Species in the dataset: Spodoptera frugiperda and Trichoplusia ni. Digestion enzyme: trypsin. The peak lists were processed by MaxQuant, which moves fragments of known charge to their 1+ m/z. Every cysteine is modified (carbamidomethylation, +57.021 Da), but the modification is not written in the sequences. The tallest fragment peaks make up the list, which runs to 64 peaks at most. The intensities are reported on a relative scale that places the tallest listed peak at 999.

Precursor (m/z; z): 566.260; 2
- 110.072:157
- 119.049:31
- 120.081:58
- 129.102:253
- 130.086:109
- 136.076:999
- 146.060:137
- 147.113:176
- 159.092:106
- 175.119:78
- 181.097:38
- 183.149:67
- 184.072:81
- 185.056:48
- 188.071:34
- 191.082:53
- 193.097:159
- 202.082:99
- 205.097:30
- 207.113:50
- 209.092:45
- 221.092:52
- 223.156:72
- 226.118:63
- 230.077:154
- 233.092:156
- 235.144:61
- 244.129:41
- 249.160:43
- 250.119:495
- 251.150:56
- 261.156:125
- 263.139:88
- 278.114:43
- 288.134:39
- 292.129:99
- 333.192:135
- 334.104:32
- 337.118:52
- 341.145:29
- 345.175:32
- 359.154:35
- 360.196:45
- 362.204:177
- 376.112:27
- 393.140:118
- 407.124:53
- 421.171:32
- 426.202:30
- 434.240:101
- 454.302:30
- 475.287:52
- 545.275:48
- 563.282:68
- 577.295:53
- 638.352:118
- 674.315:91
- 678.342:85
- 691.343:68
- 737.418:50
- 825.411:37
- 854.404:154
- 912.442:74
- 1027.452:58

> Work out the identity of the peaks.
- y1, 147.113
- y2, 333.192
- y3, 434.240
- y4, 563.282
- y5, 691.343
- y6, 854.404
- b2, 278.114
- y1-H2O, 129.102
- y1-NH3, 130.086
- y4-H2O, 545.275
- y5-NH3, 674.315
- a2, 250.119
- int TW, 288.134
- int YQ, 292.129
- int QET-H2O, 341.145
- int QET, 359.154
- int YQE, 421.171
- immonium Y, 136.076
- immonium W, 159.092

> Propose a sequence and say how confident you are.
{"NYYQETWK": "99%"}

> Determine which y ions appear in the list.
y1, y2, y3, y4, y5 and y6.

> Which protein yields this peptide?
Nucleolar protein 16 (LOC126912906, A0A2H1V7Q5, Spodoptera frugiperda), residues 149 to 156 (not unique: other genes encoding it, 1).

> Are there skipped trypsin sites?
Zero missed sites.

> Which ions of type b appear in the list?
b2.